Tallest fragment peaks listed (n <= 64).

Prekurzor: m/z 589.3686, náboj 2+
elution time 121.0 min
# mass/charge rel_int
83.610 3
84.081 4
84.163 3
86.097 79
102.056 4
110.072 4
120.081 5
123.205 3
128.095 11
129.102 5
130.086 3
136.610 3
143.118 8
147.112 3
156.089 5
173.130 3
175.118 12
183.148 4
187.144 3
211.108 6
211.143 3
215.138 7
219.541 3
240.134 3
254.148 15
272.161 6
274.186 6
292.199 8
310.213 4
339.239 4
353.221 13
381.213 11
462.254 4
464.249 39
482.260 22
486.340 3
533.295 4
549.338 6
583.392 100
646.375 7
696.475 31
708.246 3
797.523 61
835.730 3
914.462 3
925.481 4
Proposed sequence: (-17.03)-QVGLTLPLVVR
Estimated confidence: firm, 99%
PTMs: cyclisation to pyroglutamate on the N-terminus | Formula: C55H96N14O14 | Error: -0.3 ppm | Intensity explained: 78% | Cleavages seen: 7 of 10 | Protein match: Succinate--CoA ligase [ADP-forming] subunit beta (sucC, A0ABN3Z9V8) | Protein's organism: Bacillus atrophaeus | Neutral mass: 1176.723 Da | Residues whose order the peaks leave open: Q1-V2, G3-L4, L8-V9
Labelled peaks: 583.392 is y5, 86.097 is Imm-L/I, 797.523 is y7, 464.249 is b5-H2O, 696.475 is y6, 482.260 is b5, 254.148 is GLT-H2O internal, 175.118 is y1, 381.213 is b4, 292.199 is y5++, 215.138 is LT internal, 272.161 is GLT internal, 274.186 is y2, 211.108 is b2, 310.213 is PLV internal, 183.148 is LP-CO internal, 486.340 is y4, 240.134 is a3, 211.143 is LP internal, 187.144 is LT-CO internal

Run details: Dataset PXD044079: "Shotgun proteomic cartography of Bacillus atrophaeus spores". The sample was taken from Bacillus atrophaeus ATCC 9372. Sample conditions: strain: ATCC 9372; material: spores; extract: SDS-PAGE single band, trypsin digest. Protein cleavage by trypsin. Instrument = Q Exactive HF.